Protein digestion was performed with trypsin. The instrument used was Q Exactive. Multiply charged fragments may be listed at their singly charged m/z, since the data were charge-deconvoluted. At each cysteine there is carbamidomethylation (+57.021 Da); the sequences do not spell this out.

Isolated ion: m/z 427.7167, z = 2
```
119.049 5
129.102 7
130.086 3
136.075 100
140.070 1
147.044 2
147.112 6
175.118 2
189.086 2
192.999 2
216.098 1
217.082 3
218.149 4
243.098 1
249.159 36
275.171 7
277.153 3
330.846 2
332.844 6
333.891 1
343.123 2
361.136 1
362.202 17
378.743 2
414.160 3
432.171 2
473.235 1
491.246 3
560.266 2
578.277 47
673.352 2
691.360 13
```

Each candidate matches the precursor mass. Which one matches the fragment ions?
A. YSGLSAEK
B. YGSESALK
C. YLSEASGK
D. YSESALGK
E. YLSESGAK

Option E, YLSESGAK.

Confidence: 99%
Fragment ions:
- y1-H2O+, 129.10
- y1-NH3+, 130.09
- imm Y, 136.08
- y1+, 147.11
- int. SE-CO, 189.09
- int. SGA, 216.10
- int. SE, 217.08
- y2+, 218.15
- a2+, 249.16
- y3+, 275.17
- b2+, 277.15
- int. SESG, 361.14
- y4+, 362.20
- y5-H2O+, 473.24
- y5+, 491.25
- y6-H2O+, 560.27
- y6+, 578.28
- y7-H2O+, 673.35
- y7+, 691.36